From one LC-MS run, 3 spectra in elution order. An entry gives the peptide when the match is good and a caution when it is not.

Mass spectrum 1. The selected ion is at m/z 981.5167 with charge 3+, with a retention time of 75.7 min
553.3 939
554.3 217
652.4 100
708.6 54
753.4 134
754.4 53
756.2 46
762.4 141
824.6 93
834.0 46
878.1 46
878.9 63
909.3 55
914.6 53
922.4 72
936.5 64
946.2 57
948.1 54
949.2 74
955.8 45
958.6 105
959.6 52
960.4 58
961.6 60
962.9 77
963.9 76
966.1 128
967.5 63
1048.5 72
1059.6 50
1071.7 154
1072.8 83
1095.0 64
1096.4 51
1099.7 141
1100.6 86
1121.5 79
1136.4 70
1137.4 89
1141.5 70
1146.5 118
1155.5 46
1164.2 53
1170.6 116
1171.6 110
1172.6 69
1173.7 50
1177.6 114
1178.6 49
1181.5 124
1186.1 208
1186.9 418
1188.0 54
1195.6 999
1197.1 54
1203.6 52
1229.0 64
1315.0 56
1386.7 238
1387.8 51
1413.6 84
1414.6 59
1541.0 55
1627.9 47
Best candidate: VTLEYRPVIDKTLN(deam)EADC(cam)ATVPPAIR
How sure: highly likely
Other contenders: n/a
Error: +2.2 ppm; Precursor neutral mass: 2941.528 Da; Order not shown by the fragments: V1-R6, P7-V8, K11-E15, D17-C18, P22-R26
Peak assignments: 553.3 [y5], 554.3 [y5 isotope], 652.4 [y6], 753.4 [y7], 754.4 [y7 isotope], 762.4 [b6], 824.6 [y8], 878.9 [y16++], 922.4 [b16++], 936.5 [y17++], 958.6 [b8], 959.6 [b8 isotope], 967.5 [y9-NH3], 1071.7 [b9], 1072.8 [b9 isotope], 1099.7 [y10], 1100.6 [y10 isotope], 1137.4 [b20-H2O++ or b20-NH3++], 1146.5 [b20++], 1170.6 [y11], 1195.6 [b21++]

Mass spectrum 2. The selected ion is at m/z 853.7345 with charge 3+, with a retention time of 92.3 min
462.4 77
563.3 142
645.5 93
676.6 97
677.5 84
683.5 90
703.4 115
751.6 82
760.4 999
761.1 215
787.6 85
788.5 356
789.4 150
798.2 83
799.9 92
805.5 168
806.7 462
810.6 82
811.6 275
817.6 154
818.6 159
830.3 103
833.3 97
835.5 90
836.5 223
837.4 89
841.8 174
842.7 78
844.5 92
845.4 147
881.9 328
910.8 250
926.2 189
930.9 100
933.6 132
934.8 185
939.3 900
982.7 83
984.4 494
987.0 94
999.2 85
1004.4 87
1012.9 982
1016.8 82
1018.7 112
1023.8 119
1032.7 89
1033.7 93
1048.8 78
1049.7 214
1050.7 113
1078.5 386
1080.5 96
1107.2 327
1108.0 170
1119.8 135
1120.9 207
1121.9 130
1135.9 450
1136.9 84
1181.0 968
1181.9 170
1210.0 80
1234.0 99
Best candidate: AAFDMFDADGGGD(cam)ISVKELGTVMR
How sure: less likely
Other contenders: (cam)-AAFDMFDADGGGDISVKELGTVMR - less likely
Precursor neutral mass: 2558.182 Da
Peak assignments, taking the likeliest candidate: 563.3 [y5], 760.4 [y14++], 788.5 [y15++], 798.2 [b7], 805.5 [y7], 806.7 [y22+++], 830.3 [y23+++], 881.9 [y17++], 933.6 [y8], 939.3 [y18++], 984.4 [b9], 999.2 [b19++], 1012.9 [y19++], 1032.7 [y9], 1078.5 [y20++ or b21++], 1119.8 [y10], 1135.9 [y21++]

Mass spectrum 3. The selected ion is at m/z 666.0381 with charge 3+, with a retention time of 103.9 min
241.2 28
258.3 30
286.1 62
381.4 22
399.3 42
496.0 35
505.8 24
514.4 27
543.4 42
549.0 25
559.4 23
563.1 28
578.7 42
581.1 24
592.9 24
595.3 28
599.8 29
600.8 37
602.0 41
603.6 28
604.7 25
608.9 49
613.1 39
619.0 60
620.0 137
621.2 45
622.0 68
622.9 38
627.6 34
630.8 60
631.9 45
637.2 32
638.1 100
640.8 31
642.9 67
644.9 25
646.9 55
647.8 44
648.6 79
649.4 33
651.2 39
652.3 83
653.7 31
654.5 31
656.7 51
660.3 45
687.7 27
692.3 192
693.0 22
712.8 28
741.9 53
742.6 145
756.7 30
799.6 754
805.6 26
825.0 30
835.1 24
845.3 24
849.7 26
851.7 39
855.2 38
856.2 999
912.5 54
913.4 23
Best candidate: DGLLDVVEALQSPLVDK(cam)K
How sure: less likely
Other contenders: DGLLDVVEALQSPLVD(cam)KK - less likely
Precursor neutral mass: 1995.092 Da
Peak assignments, taking the likeliest candidate: 286.1 [b3], 399.3 [b4], 514.4 [b5], 692.3 [y12++], 799.6 [y14++], 856.2 [y15++]

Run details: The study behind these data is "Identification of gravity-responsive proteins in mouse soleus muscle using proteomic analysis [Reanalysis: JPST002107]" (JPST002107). Organism(s): Mus musculus. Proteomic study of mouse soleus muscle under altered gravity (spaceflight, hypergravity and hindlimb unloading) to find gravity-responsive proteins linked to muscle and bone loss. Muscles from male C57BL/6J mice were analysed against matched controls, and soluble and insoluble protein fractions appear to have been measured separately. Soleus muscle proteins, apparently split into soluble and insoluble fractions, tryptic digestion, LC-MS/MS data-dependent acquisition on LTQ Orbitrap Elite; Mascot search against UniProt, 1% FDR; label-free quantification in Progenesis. Protease: trypsin. Spectra were acquired by CID fragmentation; the instrument was LTQ Orbitrap Elite. Fragment tolerance: 0.5 m/z.